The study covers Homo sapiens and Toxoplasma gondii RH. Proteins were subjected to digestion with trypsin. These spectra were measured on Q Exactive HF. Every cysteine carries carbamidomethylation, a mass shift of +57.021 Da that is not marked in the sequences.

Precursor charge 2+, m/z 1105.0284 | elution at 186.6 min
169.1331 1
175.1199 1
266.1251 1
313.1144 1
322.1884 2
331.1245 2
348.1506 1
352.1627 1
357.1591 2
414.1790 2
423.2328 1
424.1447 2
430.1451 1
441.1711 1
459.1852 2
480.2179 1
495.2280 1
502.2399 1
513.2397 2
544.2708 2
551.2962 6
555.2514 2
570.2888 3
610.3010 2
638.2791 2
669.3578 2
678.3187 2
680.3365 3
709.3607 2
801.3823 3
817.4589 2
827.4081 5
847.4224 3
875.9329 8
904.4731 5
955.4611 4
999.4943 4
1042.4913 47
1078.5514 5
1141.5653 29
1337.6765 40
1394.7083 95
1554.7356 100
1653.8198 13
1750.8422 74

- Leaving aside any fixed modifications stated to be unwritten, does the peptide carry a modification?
  No, nothing to report.

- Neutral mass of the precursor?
  Computed: 2208.042 Da. Method: (m/z − 1.00728) × 2.

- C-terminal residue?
  Arginine, i.e. R.

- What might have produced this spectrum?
  AGSDQPVCGPVVSQFEQTFR
Confidence: firm

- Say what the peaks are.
  - 175.1199: y1
- 322.1884: y2
- 423.2328: y3
- 551.2962: y4
- 680.3365: y5
- 827.4081: y6
- 955.4611: y7
- 1042.4913: y8
- 1141.5653: y9
- 1337.6765: y11
- 669.3578: y11(2+)
- 1394.7083: y12
- 1554.7356: y13
- 1653.8198: y14
- 1750.8422: y15
- 875.9329: y15(2+)
- 331.1245: b4
- 459.1852: b5
- 313.1144: b4-H2O
- 441.1711: b5-H2O
- 638.2791: b7-NH3
- 357.1591: PVC internal
- 414.1790: PVCG internal
- 610.3010: PVCGPV internal

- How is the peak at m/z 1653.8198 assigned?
  Ion y14 is the peak at m/z 1653.8198: the last 14 residues (VCGPVVSQFEQTFR), charge 1+.

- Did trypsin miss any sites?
  None were missed.

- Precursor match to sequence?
  The theoretical value, m/z 1105.0208, yields a relative error of +6.9 ppm.